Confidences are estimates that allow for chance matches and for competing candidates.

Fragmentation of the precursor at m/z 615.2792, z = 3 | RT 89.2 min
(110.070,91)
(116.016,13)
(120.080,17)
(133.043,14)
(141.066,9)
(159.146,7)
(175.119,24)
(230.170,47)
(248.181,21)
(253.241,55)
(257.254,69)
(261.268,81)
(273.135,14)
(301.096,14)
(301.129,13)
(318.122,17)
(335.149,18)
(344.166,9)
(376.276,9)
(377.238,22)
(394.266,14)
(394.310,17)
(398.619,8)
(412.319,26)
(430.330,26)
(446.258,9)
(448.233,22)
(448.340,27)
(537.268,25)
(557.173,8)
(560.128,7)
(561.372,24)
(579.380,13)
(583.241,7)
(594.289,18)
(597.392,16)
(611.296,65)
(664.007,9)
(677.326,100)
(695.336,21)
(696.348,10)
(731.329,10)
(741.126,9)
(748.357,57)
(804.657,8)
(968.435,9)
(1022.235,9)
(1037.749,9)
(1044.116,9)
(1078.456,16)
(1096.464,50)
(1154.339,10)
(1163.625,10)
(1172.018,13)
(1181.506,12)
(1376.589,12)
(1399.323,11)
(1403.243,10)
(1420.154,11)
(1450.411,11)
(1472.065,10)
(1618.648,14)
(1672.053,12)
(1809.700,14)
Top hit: [TMT6plex]-FC[Carbamidomethyl]GTAS[Dehydrated]C[Carbamidomethyl]THYLC[Carbamidomethyl]R
Conf.: 60%
Alternatives: [TMT6plex]-FC[Carbamidomethyl]GTASC[Carbamidomethyl]T[Dehydrated]HYLC[Carbamidomethyl]R 25%
Localization is not certain.
Interpreted peaks for the first candidate:
(110.070,91) (imm H)
(116.016,13) (?)
(120.080,17) (imm F)
(133.043,14) (imm C(cam))
(141.066,9) (int(AS[Dehydrated]))
(159.146,7) (?)
(175.119,24) (y1)
(230.170,47) (intact tag)
(248.181,21) (?)
(253.241,55) (?)
(257.254,69) (?)
(261.268,81) (?)
(273.135,14) (int(HY-28))
(301.096,14) (int(AS[Dehydrated]C[Carbamidomethyl]))
(301.129,13) (int(HY))
(318.122,17) (y2-17)
(335.149,18) (y2)
(344.166,9) (?)
(376.276,9) (?)
(377.238,22) (b1)
(394.266,14) (?)
(394.310,17) (?)
(398.619,8) (?)
(412.319,26) (?)
(430.330,26) (?)
(446.258,9) (?)
(448.233,22) (y3)
(448.340,27) (?)
(537.268,25) (b2)
(557.173,8) (?)
(560.128,7) (?)
(561.372,24) (?)
(579.380,13) (?)
(583.241,7) (?)
(594.289,18) (b3)
(597.392,16) (?)
(611.296,65) (y4)
(664.007,9) (?)
(677.326,100) (b4-18)
(695.336,21) (b4)
(696.348,10) (?)
(731.329,10) (y5-17)
(741.126,9) (?)
(748.357,57) (y5)
(804.657,8) (?)
(968.435,9) (?)
(1022.235,9) (?)
(1037.749,9) (?)
(1044.116,9) (?)
(1078.456,16) (y8)
(1096.464,50) (b8)
(1154.339,10) (?)
(1163.625,10) (?)
(1172.018,13) (?)
(1181.506,12) (?)
(1376.589,12) (?)
(1399.323,11) (?)
(1403.243,10) (?)
(1420.154,11) (?)
(1450.411,11) (?)
(1472.065,10) (?)
(1618.648,14) (?)
(1672.053,12) (?)
(1809.700,14) (?)

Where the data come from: Sample from Mytilus galloprovincialis. Sample details: run type: fraction series; material: gills; mixed conditions: control, solvent control (acetone) and TDCPP 10 µg/L at 7 and 28 days; extract: high pH reversed-phase peptide fraction; fraction: fraction 8. The digesting enzyme was trypsin. Instrument of acquisition: LTQ Orbitrap Elite.